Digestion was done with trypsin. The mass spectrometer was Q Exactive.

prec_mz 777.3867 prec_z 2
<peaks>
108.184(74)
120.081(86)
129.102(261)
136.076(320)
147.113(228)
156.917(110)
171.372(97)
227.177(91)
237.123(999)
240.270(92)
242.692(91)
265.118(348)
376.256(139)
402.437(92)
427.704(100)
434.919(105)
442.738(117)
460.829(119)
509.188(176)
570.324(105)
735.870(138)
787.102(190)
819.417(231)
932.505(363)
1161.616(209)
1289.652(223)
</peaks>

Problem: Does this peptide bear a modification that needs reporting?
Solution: Negative.

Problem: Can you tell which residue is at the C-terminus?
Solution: Lysine, symbol K.

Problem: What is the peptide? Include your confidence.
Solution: TYEDILDNVDTKK (prob. 0.99)

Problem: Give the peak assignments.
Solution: {"129.10": "y1-H2O", "136.08": "immonium Y", "147.11": "y1", "227.18": "internal-IL", "237.12": "a2", "265.12": "b2", "376.26": "y3", "509.19": "b4", "819.42": "y7", "932.51": "y8", "1289.65": "y11"}